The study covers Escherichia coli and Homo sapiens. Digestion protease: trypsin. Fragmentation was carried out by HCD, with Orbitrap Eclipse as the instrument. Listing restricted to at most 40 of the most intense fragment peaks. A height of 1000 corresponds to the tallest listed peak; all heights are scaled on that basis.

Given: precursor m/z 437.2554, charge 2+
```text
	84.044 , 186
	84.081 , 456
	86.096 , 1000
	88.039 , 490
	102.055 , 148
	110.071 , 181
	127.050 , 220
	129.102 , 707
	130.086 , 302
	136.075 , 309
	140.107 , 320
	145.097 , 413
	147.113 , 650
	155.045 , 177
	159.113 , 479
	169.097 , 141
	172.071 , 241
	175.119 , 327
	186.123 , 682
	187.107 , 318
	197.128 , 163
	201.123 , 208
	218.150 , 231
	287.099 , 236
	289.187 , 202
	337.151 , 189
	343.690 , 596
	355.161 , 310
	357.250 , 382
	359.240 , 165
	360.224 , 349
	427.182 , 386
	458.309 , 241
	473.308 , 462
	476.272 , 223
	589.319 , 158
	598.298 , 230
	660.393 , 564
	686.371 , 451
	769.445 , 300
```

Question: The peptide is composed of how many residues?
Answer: 7 amino acid residues.

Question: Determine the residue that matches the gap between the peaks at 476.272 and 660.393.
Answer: The observed gap, 184.121, agrees with the residue mass of lysine (K) with propionylation, 184.121.

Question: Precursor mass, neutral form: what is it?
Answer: 872.496 Da, where the mass equals 2 times (m/z − 1.00728).

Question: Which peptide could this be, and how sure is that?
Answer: NVK[Propionyl]SLEK
Reliability: fairly high
Runners-up: none

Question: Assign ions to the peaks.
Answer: y1 = 147.113, y4 = 476.272, y5 = 660.393, y1-H2O = 129.102, y1-NH3 = 130.086, a2 = 186.123, Imm-E-H2O = 84.044, Imm-K-NH3 = 84.081, Imm-L/I = 86.096, Imm-E = 102.055

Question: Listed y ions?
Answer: y1, y4 and y5.

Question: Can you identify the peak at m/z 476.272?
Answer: At m/z 476.272 the ion is y4, which denotes the last 4 residues (SLEK), charge 1+.

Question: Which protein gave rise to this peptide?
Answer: Small ribosomal subunit protein uS10 (RPS20, P60866, Homo sapiens), residues 28 to 34.